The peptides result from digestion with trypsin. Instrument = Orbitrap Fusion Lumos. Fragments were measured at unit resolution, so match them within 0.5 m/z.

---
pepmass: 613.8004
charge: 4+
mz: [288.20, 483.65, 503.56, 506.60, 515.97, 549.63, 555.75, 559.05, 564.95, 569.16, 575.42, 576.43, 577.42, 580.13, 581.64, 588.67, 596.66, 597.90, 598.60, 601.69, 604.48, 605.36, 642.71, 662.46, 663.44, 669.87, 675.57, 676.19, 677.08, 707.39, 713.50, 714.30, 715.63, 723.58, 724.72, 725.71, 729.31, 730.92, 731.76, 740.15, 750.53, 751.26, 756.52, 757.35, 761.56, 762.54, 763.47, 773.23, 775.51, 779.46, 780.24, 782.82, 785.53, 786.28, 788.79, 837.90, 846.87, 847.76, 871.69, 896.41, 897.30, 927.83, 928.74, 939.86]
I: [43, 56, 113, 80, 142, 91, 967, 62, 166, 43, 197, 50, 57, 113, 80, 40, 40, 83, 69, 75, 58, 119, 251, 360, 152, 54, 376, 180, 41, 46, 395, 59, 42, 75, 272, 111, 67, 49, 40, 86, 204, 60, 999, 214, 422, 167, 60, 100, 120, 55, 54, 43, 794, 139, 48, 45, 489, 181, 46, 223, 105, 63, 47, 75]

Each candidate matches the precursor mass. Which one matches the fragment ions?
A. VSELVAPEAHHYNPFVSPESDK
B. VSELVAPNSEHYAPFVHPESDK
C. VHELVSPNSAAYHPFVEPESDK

Select A (VSELVAPEAHHYNPFVSPESDK).

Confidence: 99%
Identified fragments: 756.52 = y20+++, 785.53 = y21+++, 846.87 = b15++, 761.56 = y7+, 713.50 = y19+++, 675.57 = y18+++, 662.46 = y6+, 724.72 = b13++, 896.41 = b16++ or b9+, 575.42 = y5+, 762.54 = y7+ iso1, 564.95 = b15+++, 663.44 = y6+ iso1, 515.97 = b14+++, 503.56 = y9++, 773.23 = b14++, 597.90 = b16+++, 927.83 = y16++, 576.43 = y5+ iso1